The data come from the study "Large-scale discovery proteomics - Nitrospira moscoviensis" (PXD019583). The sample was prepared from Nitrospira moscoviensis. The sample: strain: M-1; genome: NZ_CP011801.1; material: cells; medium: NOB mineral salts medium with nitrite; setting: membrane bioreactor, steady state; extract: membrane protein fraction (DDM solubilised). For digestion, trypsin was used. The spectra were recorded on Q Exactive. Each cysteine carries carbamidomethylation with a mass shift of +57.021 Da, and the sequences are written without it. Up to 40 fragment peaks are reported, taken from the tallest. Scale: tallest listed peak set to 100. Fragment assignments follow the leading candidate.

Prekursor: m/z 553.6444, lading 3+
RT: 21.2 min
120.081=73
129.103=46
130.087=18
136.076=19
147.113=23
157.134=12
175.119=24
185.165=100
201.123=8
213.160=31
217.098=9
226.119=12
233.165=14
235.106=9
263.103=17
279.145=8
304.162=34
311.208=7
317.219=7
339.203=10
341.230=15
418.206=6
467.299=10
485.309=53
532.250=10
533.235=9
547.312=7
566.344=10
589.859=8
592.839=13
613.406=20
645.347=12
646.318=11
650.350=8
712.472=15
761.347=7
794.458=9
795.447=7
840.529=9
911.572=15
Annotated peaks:
  120.081 immonium F
  129.103 y1-H2O
  130.087 y1-NH3
  147.113 y1
  185.165 a2
  213.160 b2
  226.119 int(PAG)
  235.106 int(FD-CO)
  263.103 int(FD)
  317.219 y3
  339.203 int(PAGL)
  485.309 y5
  592.839 y12(2+)
  613.406 y6
  650.350 y13(2+)
  712.472 y7
  840.529 y8
  911.572 y9
Best match: VLFDSGQ(deam)AQVKPAGLK
ID confidence: 95%
Chemical formula: C75H123N19O23; Calculated mass: 1657.9039 Da; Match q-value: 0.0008; From protein: OmpA-like domain-containing protein (NITMOv2_2507, A0A0K2GD97); Measured neutral mass: 1657.911 Da; Order not shown by the fragments: V1-L2, S5-Q7, P12-A13, G14-L15